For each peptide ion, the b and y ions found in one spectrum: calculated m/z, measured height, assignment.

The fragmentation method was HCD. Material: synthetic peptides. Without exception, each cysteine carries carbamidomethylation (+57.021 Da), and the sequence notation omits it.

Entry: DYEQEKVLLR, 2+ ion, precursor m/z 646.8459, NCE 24
175.119,170 y1 / 279.098,200 b2 / 288.203,100 y2
401.287,190 y3 / 408.140,130 b3 / 443.279,170 y7++
500.355,230 y4 / 507.801,420 y8++ / 536.199,80 b4
589.332,999 y9++ / 628.450,290 y5 / 665.241,170 b5
757.493,270 y6 / 793.336,20 b6 / 885.552,260 y7
892.405,130 b7 / 1005.489,90 b8 / 1014.594,170 y8
1118.573,90 b9

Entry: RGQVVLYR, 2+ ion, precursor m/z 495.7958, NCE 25
175.119,999 y1 / 270.666,70 b5++ / 327.208,90 b6++
338.182,80 y2 / 389.235,90 y6++ / 441.257,150 b4
540.325,310 b5 / 649.403,100 y5 / 653.409,659 b6
777.462,70 y6 / 816.473,949 b7 / 834.483,490 y7

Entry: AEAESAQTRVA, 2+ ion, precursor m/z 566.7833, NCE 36
189.123,20 y2 / 201.087,999 b2 / 272.124,220 b3
345.224,70 y3 / 401.167,30 b4 / 446.272,190 y4
574.331,320 y5 / 645.368,370 y6 / 732.400,909 y7
861.442,420 y8 / 932.480,679 y9 / 944.443,20 b9
1043.512,30 b10 / 1061.522,20 y10